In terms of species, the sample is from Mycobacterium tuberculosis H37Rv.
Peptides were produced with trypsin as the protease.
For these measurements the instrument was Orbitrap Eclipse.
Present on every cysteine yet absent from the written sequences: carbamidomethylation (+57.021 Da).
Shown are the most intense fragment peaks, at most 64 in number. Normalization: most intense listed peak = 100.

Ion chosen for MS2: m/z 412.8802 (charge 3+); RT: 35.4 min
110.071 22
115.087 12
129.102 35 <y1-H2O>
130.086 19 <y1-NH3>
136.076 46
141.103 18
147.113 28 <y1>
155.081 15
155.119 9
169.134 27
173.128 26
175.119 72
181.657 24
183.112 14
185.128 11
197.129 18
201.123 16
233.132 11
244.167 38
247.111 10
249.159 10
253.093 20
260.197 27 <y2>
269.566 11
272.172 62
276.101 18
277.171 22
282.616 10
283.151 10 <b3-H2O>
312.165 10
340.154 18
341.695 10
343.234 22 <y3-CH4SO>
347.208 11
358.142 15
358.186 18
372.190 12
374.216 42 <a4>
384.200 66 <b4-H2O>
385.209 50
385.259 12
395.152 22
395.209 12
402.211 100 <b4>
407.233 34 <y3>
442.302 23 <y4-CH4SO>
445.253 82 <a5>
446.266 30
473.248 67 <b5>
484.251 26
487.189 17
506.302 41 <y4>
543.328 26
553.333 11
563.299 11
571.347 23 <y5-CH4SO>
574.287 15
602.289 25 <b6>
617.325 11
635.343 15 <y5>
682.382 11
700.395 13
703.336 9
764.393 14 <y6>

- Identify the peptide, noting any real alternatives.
  RGSTAEEVM[Oxidation]LK
Match probability: 99%

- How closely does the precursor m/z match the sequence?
  The mass error is +0.6 ppm, as the calculated m/z is 412.8799.

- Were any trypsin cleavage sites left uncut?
  After R1; 1 in total.

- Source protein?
  Long-chain-fatty-acid--AMP ligase FadD26 (fadD26, P9WQ43), residues 513 to 523.

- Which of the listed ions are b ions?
  b4, b5 and b6.